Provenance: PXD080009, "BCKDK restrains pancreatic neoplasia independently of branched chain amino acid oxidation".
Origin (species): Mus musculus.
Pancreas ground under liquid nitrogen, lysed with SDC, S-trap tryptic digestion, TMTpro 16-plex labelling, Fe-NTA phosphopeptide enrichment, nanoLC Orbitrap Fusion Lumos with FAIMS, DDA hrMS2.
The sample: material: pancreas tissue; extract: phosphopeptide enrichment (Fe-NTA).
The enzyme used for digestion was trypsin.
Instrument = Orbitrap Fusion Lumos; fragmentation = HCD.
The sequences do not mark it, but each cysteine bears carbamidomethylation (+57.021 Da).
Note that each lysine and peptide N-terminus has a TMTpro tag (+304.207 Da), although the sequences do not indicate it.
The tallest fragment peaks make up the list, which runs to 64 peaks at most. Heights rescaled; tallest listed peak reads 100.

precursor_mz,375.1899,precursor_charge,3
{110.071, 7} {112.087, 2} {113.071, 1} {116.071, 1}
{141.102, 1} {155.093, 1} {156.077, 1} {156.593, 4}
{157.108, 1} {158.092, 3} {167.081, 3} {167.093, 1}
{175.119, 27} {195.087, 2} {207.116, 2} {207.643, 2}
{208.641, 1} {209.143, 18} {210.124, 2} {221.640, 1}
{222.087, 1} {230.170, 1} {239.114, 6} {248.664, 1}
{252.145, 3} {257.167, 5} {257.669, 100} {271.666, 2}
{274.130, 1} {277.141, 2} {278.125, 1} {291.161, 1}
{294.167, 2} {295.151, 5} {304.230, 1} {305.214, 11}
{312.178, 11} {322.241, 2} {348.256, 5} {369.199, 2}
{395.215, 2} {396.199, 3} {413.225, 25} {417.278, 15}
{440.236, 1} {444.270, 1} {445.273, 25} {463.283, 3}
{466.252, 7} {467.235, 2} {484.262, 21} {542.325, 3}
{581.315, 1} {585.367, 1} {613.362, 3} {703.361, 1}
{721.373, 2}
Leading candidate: AS[Phospho]PATHR 0.99
Calculated mass: 1122.5508 Da
Mass error: -2.6 ppm
Explained intensity: 49%
Bonds covered: 5 of 6
Taxon: Mus musculus
Ion assignments: y1 at 175.119; y2 at 312.178; y2++ at 156.593; y3 at 413.225; y3++ at 207.116; y4 at 484.262; y5 at 581.315; y5++ at 291.161; y1-H2O at 157.108; y1-NH3 at 158.092; y2-H2O at 294.167; y2-NH3 at 295.151; y3-H2O at 395.215; y3-NH3 at 396.199; y4-H2O at 466.252; y4-NH3 at 467.235; b2-H3PO4 at 445.273; b3-H3PO4 at 542.325; b4-H3PO4 at 613.362; a1 at 348.256; TH internal at 239.114; imm(H) at 110.071; imm(R-NH3) at 112.087; cleaved tag at 305.214